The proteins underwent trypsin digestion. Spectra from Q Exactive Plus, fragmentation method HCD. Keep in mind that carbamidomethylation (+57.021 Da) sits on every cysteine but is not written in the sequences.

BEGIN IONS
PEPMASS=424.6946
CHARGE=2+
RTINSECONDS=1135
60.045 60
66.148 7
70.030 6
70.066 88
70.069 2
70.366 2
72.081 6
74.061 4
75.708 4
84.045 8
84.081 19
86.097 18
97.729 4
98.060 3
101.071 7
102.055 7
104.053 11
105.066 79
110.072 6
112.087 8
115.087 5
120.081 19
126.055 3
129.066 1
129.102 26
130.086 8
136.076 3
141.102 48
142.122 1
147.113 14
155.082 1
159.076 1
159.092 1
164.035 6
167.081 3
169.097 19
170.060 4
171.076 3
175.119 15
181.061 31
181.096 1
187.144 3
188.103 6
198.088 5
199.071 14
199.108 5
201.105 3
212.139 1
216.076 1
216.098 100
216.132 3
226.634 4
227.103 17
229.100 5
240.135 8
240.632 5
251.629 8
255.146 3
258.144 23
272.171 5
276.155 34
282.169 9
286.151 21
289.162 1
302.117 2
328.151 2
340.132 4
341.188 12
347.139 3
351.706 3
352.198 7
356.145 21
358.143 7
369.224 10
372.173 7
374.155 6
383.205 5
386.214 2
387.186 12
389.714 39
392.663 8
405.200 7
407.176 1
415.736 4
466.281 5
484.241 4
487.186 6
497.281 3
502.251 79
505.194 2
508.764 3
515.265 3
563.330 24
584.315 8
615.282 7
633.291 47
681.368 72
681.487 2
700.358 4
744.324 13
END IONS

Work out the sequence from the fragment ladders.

Precursor at m/z 424.6946 and 2+, hence neutral mass 847.375 Da.

y series, read from the C-terminus, starting from water plus a proton (19.018):
y1 147.113: +128.095 = K
y2 276.155: +129.042 = E
y3 405.200: +129.045 = E
y4 502.251: +97.051 = P
y5 633.291: +131.040 = M
MH+ - last y ion: 215.09 = a gap, perhaps N + T, or Q + S

b fragments, read from the N-terminus, starting with one proton (1.007):
b2 216.098: +215.091 = a gap, perhaps N + T, or Q + S
b3 347.139: +131.041 = M

These singly charged ions give only part of the sequence: (215.091 Da)MPEEK.

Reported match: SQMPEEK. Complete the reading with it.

215.091 Da is SQ, whose residues add up to 215.091.
Total: 847.375 Da calculated, 847.375 Da from the precursor.

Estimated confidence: very high
Identified fragments:
147.113: y1
276.155: y2
405.200: y3
502.251: y4
251.629: y4 2+
633.291: y5
216.098: b2
347.139: b3
129.102: y1-H2O
130.086: y1-NH3
258.144: y2-H2O
387.186: y3-H2O
484.241: y4-H2O
615.282: y5-H2O
744.324: y6-NH3
372.173: y6-H2O 2+
198.088: b2-H2O
199.071: b2-NH3
60.045: a1
188.103: a2
199.108: int(PE-CO)
201.105: int(MP-CO)
227.103: int(PE)
229.100: int(MP)
340.132: int(MPE-H2O)
356.145: int(PEE)
358.143: int(MPE)
487.186: int(MPEE)
70.066: imm P
84.045: imm E-H2O
84.081: imm K-NH3
101.071: imm Q
102.055: imm E
104.053: imm M